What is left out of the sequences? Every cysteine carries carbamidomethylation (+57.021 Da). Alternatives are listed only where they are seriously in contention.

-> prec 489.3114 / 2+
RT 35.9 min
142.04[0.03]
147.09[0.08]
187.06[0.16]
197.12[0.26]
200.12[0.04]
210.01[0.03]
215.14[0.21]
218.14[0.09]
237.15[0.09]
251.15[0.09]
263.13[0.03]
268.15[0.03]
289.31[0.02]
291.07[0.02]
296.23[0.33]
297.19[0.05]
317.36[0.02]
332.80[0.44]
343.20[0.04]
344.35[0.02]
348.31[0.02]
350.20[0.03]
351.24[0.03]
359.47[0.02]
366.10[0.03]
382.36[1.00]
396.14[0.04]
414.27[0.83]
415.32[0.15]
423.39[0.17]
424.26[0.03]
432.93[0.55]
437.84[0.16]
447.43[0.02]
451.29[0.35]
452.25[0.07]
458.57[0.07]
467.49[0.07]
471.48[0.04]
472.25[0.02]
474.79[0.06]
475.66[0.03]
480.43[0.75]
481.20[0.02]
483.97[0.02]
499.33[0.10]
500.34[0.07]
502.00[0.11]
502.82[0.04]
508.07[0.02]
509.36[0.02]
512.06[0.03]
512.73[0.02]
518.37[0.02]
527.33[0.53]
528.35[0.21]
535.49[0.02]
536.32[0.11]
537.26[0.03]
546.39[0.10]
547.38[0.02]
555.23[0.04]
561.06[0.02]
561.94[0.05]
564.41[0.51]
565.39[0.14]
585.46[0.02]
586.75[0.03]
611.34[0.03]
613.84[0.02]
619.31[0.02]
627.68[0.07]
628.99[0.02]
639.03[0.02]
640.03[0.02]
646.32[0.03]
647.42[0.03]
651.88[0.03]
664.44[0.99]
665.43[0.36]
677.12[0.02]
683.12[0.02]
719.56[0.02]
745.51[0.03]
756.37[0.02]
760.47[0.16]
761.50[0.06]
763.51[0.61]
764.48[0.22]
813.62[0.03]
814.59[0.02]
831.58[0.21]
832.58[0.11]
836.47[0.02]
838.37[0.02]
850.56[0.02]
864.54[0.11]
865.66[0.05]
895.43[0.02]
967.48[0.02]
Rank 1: ITVHIPVAK
Confidence in the match: almost certain
Mass error: +1.3 ppm | Matched intensity: 79% | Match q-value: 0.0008 | Source protein: Polyribonucleotide nucleotidyltransferase (pnp, U1F923) | Position in protein: 585-593 | Observed mass: 976.608 Da | Specificity: one end was not made by the enzyme | Residues whose order the peaks leave open: P6-V7
Ion assignments:
147.09  y1+
187.06  a2+
197.12  b2-H2O+
200.12  y2-H2O+
215.14  b2+
218.14  y2+
296.23  b3-H2O+
332.80  y6++
382.36  y7++
414.27  y4+
415.32  y4+ isotope
432.93  y8++
451.29  b4+
452.25  b4+ isotope
480.43  precursor-H2O++
509.36  y5-H2O+
527.33  y5+
528.35  y5+ isotope
546.39  b5-H2O+
547.38  b5-H2O+ isotope
564.41  b5+
565.39  b5+ isotope
664.44  y6+
665.43  y6+ isotope
745.51  y7-H2O+
760.47  b7+
761.50  b7+ isotope
763.51  y7+
764.48  y7+ isotope
813.62  b8-H2O+
831.58  b8+
832.58  b8+ isotope
864.54  y8+
865.66  y8+ isotope

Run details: This one is from Cutibacterium granulosum DSM 20700. The proteins were cleaved with trypsin. The measurements used Orbitrap Fusion Lumos as the mass spectrometer and CID for fragmentation. Fragments were measured at unit resolution, so match them within 0.5 m/z.